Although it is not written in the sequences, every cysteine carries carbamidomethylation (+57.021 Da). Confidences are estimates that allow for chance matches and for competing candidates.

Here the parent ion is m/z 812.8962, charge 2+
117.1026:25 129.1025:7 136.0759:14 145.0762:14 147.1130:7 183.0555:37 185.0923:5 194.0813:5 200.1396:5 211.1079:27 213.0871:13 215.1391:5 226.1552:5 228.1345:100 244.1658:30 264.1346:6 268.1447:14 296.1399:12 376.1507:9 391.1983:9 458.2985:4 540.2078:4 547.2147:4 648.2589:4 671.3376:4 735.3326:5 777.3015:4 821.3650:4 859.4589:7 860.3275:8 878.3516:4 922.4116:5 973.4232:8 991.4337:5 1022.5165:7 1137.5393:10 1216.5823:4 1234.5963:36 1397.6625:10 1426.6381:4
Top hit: VQYPDYGNTETLPK
Estimated confidence: almost certain, 99%
Modifications: none
Molecular formula: C73H109N17O25
Calculated mass: 1623.7781 Da
Matched intensity: 66%
Cleavages seen: 8 of 13
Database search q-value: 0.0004
Precursor neutral mass: 1623.778 Da
Fragment assignments:
117.1026 25 unknown
129.1025 7 y1-18
136.0759 14 imm Y
145.0762 14 unknown
147.1130 7 y1
183.0555 37 unknown
185.0923 5 PD-28 internal
194.0813 5 unknown
200.1396 5 a2
211.1079 27 b2-17
213.0871 13 PD internal
215.1391 5 TL internal
226.1552 5 y2-18
228.1345 100 b2
244.1658 30 y2
264.1346 6 unknown
268.1447 14 unknown
296.1399 12 unknown
376.1507 9 YPD internal
391.1983 9 b3
458.2985 4 y4
540.2078 4 unknown
547.2147 4 PDYGN internal
648.2589 4 PDYGNT internal
671.3376 4 unknown
735.3326 5 unknown
777.3015 4 unknown
821.3650 4 unknown
859.4589 7 y8
860.3275 8 unknown
878.3516 4 unknown
922.4116 5 unknown
973.4232 8 unknown
991.4337 5 unknown
1022.5165 7 y9
1137.5393 10 y10
1216.5823 4 y11-18
1234.5963 36 y11
1397.6625 10 y12
1426.6381 4 unknown

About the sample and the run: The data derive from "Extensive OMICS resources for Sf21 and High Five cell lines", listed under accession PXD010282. Species in the dataset: Spodoptera frugiperda and Trichoplusia ni. The sample: strain: Sf21; material: cells; extract: tryptic peptides, high pH reversed-phase prefractionated; method: MaxQuant Andromeda peak list, HCD FTMS. Peptides were generated by digestion with trypsin. The software merged each recognised isotope cluster into one peak at charge 1.